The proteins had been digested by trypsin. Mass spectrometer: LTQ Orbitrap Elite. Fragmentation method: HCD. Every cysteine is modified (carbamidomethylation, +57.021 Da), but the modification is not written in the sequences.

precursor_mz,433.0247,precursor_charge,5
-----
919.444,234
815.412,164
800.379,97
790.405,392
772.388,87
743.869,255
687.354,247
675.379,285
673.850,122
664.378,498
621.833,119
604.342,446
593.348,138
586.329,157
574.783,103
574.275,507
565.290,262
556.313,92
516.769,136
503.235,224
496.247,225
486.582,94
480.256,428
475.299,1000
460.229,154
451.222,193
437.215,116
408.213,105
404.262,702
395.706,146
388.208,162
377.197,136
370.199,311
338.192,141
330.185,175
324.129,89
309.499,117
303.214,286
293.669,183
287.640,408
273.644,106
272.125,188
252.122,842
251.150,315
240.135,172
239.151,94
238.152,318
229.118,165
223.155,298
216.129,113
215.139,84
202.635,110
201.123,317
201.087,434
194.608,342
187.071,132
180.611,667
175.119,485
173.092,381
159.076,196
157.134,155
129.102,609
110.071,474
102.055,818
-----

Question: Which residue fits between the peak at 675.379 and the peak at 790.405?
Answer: A gap of 115.026 fits aspartate (D), residue mass 115.027.

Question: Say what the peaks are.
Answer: 175.119 -> y1, 303.214 -> y2, 404.262 -> y3, 202.635 -> y3^2, 475.299 -> y4, 238.152 -> y4^2, 604.342 -> y5, 675.379 -> y6, 338.192 -> y6^2, 790.405 -> y7, 395.706 -> y7^2, 919.444 -> y8, 460.229 -> y8^2, 516.769 -> y9^2, 673.850 -> y12^2, 251.150 -> b2, 388.208 -> b3, 194.608 -> b3^2, 503.235 -> b4, 252.122 -> b4^2, 574.275 -> b5, 287.640 -> b5^2, 687.354 -> b6, 815.412 -> b7, 408.213 -> b7^2, 565.290 -> b10^2, 377.197 -> b10^3, 621.833 -> b11^2, 743.869 -> b13^2, 496.247 -> b13^3, 586.329 -> y5-H2O, 293.669 -> y5-H2O^2, 772.388 -> y7-H2O, 451.222 -> y8-H2O^2, 370.199 -> b3-H2O, 223.155 -> a2, 159.076 -> DA-CO internal, 173.092 -> AT internal, 187.071 -> DA internal, 201.087 -> AE internal, 201.123 -> DL-CO internal, 229.118 -> DL internal, 272.125 -> AEA internal, 324.129 -> HDA internal, 437.215 -> IHDA internal, 102.055 -> imm E, 110.071 -> imm H

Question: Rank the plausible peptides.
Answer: HIHDAIQKADLEDAEATKR
Match confidence: high

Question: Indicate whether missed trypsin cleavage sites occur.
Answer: Missed cleavages: 2; C-terminal to K8 and K18.